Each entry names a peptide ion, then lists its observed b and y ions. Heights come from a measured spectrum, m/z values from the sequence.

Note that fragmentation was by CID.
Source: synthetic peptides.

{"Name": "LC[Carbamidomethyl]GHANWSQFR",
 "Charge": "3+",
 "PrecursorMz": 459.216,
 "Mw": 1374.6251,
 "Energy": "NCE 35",
 "peakList": [[175.119,2,"y1"],[270.123,2,"b5++"],[274.122,8,"b2"],[322.187,12,"y2"],[327.145,9,"b6++"],[362.182,4,"y5++"],[419.204,3,"y6++"],[420.185,7,"b7++"],[450.246,39,"y3"],[468.202,3,"b4"],[523.252,5,"y8++"],[527.730,4,"b9++"],[537.278,24,"y4"],[539.240,2,"b5"],[551.763,67,"y9++"],[631.778,100,"y10++"],[653.282,6,"b6"],[723.357,9,"y5"],[837.400,2,"y6"],[839.362,2,"b7"],[908.437,3,"y7"]]}

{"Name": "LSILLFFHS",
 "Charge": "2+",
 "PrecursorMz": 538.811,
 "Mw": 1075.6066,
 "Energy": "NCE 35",
 "peakList": [[201.123,6,"b2"],[243.109,17,"y2"],[269.126,1,"y4++"],[314.207,10,"b3"],[325.668,2,"y5++"],[382.211,3,"y6++"],[390.177,12,"y3"],[427.292,23,"b4"],[438.753,24,"y7++"],[482.269,31,"y8++"],[486.289,100,"b8++"],[650.330,36,"y5"],[687.444,4,"b6"],[763.414,19,"y6"],[834.512,4,"b7"],[876.498,16,"y7"],[963.530,5,"y8"],[971.571,3,"b8"]]}

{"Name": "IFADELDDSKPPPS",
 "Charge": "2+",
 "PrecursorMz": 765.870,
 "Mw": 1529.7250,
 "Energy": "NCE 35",
 "peakList": [[261.160,5,"b2"],[300.155,14,"y3"],[332.197,2,"b3"],[397.208,79,"y4"],[447.224,5,"b4"],[525.303,16,"y5"],[542.761,3,"y10++"],[567.769,2,"b10++"],[576.266,9,"b5"],[600.275,2,"y11++"],[612.335,16,"y6"],[616.296,2,"b11++"],[635.794,6,"y12++"],[664.822,10,"b12++"],[689.350,16,"b6"],[709.328,8,"y13++"],[713.348,17,"b13++"],[727.362,17,"y7"],[804.377,13,"b7"],[842.389,40,"y8"],[919.404,15,"b8"],[955.473,24,"y9"],[1006.436,22,"b9"],[1084.516,9,"y10"],[1134.531,100,"b10"],[1199.543,11,"y11"],[1231.584,6,"b11"],[1270.580,19,"y12"],[1328.637,6,"b12"]]}

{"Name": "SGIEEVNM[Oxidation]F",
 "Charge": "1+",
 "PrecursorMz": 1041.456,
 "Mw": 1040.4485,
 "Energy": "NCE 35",
 "peakList": [[313.122,8,"y2"],[387.187,4,"b4"],[427.165,56,"y3"],[516.230,14,"b5"],[526.233,32,"y4"],[615.298,61,"b6"],[655.276,18,"y5"],[729.341,35,"b7"],[784.318,21,"y6"],[876.377,100,"b8"],[897.402,8,"y7"],[954.424,2,"y8"]]}

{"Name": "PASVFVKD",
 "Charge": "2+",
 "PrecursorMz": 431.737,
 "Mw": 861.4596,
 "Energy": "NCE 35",
 "peakList": [[134.045,11,"y1"],[169.097,31,"b2"],[256.129,11,"b3"],[262.140,32,"y2"],[304.176,3,"y5++"],[355.198,11,"b4"],[361.208,16,"y3"],[365.218,52,"b7++"],[383.211,3,"y7++"],[502.266,31,"b5"],[508.277,31,"y4"],[601.334,60,"b6"],[607.345,13,"y5"],[694.377,100,"y6"],[729.429,26,"b7"],[765.414,26,"y7"]]}

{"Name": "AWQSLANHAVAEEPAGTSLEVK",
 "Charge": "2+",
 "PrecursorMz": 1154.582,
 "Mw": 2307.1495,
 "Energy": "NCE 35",
 "peakList": [[375.224,1,"y3"],[473.214,1,"b4"],[488.308,3,"y4"],[575.340,6,"y5"],[586.298,2,"b5"],[639.815,2,"b12++"],[657.336,3,"b6"],[676.388,4,"y6"],[733.409,11,"y7"],[769.396,1,"y15++"],[771.378,3,"b7"],[804.446,4,"y8"],[816.892,1,"b16++"],[861.936,2,"y17++"],[867.416,2,"b17++"],[901.499,89,"y9"],[908.437,23,"b8"],[918.479,3,"y18++"],[961.995,12,"y19++"],[967.474,4,"b19++"],[979.474,35,"b9"],[1026.024,5,"y20++"],[1030.542,29,"y10"],[1031.995,6,"b20++"],[1078.543,73,"b10"],[1081.529,4,"b21++"],[1119.063,3,"y21++"],[1159.584,4,"y11"],[1230.621,73,"y12"],[1278.623,43,"b12"],[1329.690,43,"y13"],[1400.727,42,"y14"],[1407.665,100,"b13"],[1504.718,3,"b14"],[1537.786,27,"y15"],[1575.755,16,"b15"],[1632.776,6,"b16"],[1651.829,23,"y16"],[1722.866,23,"y17"],[1733.824,9,"b17"],[1820.856,3,"b18"],[1835.950,4,"y18"],[1922.982,4,"y19"],[1933.940,7,"b19"]]}